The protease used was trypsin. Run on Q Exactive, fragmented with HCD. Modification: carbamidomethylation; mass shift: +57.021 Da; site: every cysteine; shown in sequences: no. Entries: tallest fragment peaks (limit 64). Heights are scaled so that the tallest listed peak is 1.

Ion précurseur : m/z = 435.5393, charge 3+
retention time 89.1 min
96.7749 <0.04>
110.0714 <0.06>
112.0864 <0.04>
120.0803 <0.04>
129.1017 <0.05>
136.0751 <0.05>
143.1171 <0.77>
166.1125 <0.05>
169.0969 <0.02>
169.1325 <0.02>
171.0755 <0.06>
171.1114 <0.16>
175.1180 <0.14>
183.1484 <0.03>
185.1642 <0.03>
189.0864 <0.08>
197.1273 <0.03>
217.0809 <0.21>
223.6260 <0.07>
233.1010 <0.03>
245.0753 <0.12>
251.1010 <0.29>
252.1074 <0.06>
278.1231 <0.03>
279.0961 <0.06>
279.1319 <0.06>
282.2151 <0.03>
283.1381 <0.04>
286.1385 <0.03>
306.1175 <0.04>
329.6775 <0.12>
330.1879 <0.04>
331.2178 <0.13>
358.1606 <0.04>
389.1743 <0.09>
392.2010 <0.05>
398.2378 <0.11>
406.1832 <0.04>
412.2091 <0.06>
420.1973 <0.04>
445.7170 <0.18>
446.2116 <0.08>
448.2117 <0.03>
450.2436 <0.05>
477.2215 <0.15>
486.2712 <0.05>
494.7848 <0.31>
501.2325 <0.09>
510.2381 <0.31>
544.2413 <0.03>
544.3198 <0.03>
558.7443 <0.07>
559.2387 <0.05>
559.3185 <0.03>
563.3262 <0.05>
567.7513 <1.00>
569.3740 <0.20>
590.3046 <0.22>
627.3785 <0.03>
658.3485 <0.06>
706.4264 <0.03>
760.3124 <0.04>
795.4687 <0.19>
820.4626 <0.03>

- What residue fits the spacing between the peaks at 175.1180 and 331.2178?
  That is a gap of 156.0998, so it matches arginine (R) (residue mass 156.1011).

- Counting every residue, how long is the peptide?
  The peptide is 11 residues long.

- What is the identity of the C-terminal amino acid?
  Arginine, symbol R.

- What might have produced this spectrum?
  GLDELSEDDRR [99%]

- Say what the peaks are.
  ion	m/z
imm(R-NH3)	112.0864
a2	143.1171
y2^2+	166.1125
b2	171.1114
y1	175.1180
int SE-CO	189.0864
int SE	217.0809
y3^2+	223.6260
int DE	245.0753
b3	286.1385
y2	331.2178
int LDE	358.1606
y6^2+	389.1743
y7^2+	445.7170
y8-H2O^2+	501.2325
y8^2+	510.2381
y4-NH3	544.2413
y9-H2O^2+	558.7443
y9-NH3^2+	559.2387
y9^2+	567.7513
y6-NH3	760.3124